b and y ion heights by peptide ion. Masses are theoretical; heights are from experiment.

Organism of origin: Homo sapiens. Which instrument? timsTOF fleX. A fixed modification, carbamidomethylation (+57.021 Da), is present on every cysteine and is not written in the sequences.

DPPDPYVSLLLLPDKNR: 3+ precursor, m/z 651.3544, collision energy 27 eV
1. 213.087 ; intensité 710 (b(2))
2. 315.172 ; intensité 940 (y(5)^2+)
3. 417.257 ; intensité 363 (y(3))
4. 425.167 ; intensité 629 (b(4))
5. 532.284 ; intensité 762 (y(4))
6. 541.340 ; intensité 614 (y(9)^2+)
7. 629.337 ; intensité 437 (y(5))
8. 634.390 ; intensité 414 (y(11)^2+)
9. 742.421 ; intensité 400 (y(6))
10. 764.448 ; intensité 629 (y(13)^2+)
11. 784.351 ; intensité 496 (b(7))
12. 821.962 ; intensité 363 (y(14)^2+)
13. 855.505 ; intensité 644 (y(7))
14. 870.488 ; intensité 999 (y(15)^2+)
15. 984.467 ; intensité 192 (b(9))
16. 1081.673 ; intensité 178 (y(9))
17. 1168.705 ; intensité 148 (y(10))

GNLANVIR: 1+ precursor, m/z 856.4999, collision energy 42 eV
1. 285.156 ; intensité 977 (b(3))
2. 356.193 ; intensité 111 (b(4))
3. 470.236 ; intensité 988 (b(5))
4. 569.304 ; intensité 433 (b(6))
5. 682.388 ; intensité 999 (b(7))
6. 685.436 ; intensité 677 (y(6))

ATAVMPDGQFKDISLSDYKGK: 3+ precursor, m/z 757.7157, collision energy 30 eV
1. 244.129 ; intensité 284 (b(3))
2. 343.198 ; intensité 294 (b(4))
3. 474.238 ; intensité 458 (b(5))
4. 495.293 ; intensité 220 (y(4))
5. 631.298 ; intensité 338 (b(12)^2+)
6. 687.840 ; intensité 204 (b(13)^2+)
7. 697.352 ; intensité 144 (y(6))
8. 731.356 ; intensité 127 (b(14)^2+)
9. 743.339 ; intensité 214 (b(8))
10. 764.904 ; intensité 197 (y(13)^2+)
11. 787.898 ; intensité 234 (b(15)^2+)
12. 793.415 ; intensité 381 (y(14)^2+)
13. 810.436 ; intensité 194 (y(7))
14. 831.414 ; intensité 214 (b(16)^2+)
15. 897.468 ; intensité 200 (y(8))
16. 899.455 ; intensité 999 (y(16)^2+)
17. 964.975 ; intensité 869 (y(17)^2+)
18. 1014.509 ; intensité 220 (y(18)^2+)
19. 1050.027 ; intensité 257 (y(19)^2+)
20. 1125.579 ; intensité 167 (y(10))
21. 1261.588 ; intensité 271 (b(12))

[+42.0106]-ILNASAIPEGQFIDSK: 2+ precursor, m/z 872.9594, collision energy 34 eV
1. 349.172 ; intensité 537 (y(3))
2. 725.419 ; intensité 407 (b(7))
3. 794.404 ; intensité 419 (y(7))
4. 923.447 ; intensité 240 (y(8))
5. 1020.500 ; intensité 999 (y(9))
6. 1133.584 ; intensité 333 (y(10))
7. 1204.621 ; intensité 55 (y(11))
8. 1291.653 ; intensité 62 (y(12))
9. 1476.733 ; intensité 166 (y(14))

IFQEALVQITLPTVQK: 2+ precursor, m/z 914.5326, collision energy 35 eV
1. 374.240 ; intensité 220 (y(3))
2. 389.218 ; intensité 269 (b(3))
3. 475.287 ; intensité 242 (y(4))
4. 518.261 ; intensité 206 (b(4))
5. 572.340 ; intensité 999 (y(5))
6. 589.298 ; intensité 350 (b(5))
7. 685.424 ; intensité 215 (y(6))
8. 702.382 ; intensité 269 (b(6))
9. 786.472 ; intensité 493 (y(7))
10. 801.451 ; intensité 179 (b(7))
11. 899.556 ; intensité 220 (y(8))
12. 929.509 ; intensité 399 (b(8))
13. 1027.615 ; intensité 287 (y(9))
14. 1042.593 ; intensité 237 (b(9))
15. 1126.683 ; intensité 229 (y(10))
16. 1143.641 ; intensité 125 (b(10))
17. 1239.767 ; intensité 260 (y(11))
18. 1256.725 ; intensité 215 (b(11))
19. 1310.804 ; intensité 152 (y(12))
20. 1439.847 ; intensité 233 (y(13))

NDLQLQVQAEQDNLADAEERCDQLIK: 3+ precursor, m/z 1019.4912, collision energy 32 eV
1. 343.161 ; intensité 106 (b(3))
2. 471.220 ; intensité 999 (b(4))
3. 584.304 ; intensité 106 (b(5))
4. 712.362 ; intensité 128 (b(6))
5. 776.397 ; intensité 446 (y(6))
6. 811.431 ; intensité 287 (b(7))
7. 895.423 ; intensité 701 (y(15)^2+)
8. 959.452 ; intensité 808 (y(16)^2+)
9. 1123.521 ; intensité 308 (y(19)^2+)
10. 1173.056 ; intensité 765 (y(20)^2+)
11. 1237.085 ; intensité 340 (y(21)^2+)
12. 1293.627 ; intensité 691 (y(22)^2+)
13. 1382.655 ; intensité 414 (b(12))

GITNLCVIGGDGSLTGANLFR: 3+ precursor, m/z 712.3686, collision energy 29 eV
1. 272.160 ; intensité 203 (b(3))
2. 322.187 ; intensité 372 (y(2))
3. 386.203 ; intensité 337 (b(4))
4. 389.714 ; intensité 441 (y(7)^2+)
5. 499.287 ; intensité 160 (b(5))
6. 549.314 ; intensité 246 (y(4))
7. 575.796 ; intensité 311 (y(11)^2+)
8. 604.307 ; intensité 376 (y(12)^2+)
9. 620.352 ; intensité 398 (y(5))
10. 632.818 ; intensité 450 (y(13)^2+)
11. 659.318 ; intensité 268 (b(6))
12. 677.373 ; intensité 999 (y(6))
13. 689.360 ; intensité 748 (y(14)^2+)
14. 758.387 ; intensité 411 (b(7))
15. 778.421 ; intensité 523 (y(7))
16. 818.909 ; intensité 355 (y(16)^2+)
17. 871.471 ; intensité 380 (b(8))
18. 875.451 ; intensité 476 (y(17)^2+)
19. 891.505 ; intensité 190 (y(8))
20. 928.492 ; intensité 87 (b(9))
21. 978.537 ; intensité 182 (y(9))
22. 982.997 ; intensité 268 (y(19)^2+)
23. 1035.558 ; intensité 186 (y(10))
24. 1157.562 ; intensité 177 (b(12))
25. 1207.607 ; intensité 82 (y(12))
26. 1244.594 ; intensité 156 (b(13))
27. 1264.628 ; intensité 48 (y(13))
28. 1357.678 ; intensité 130 (b(14))
29. 1377.712 ; intensité 99 (y(14))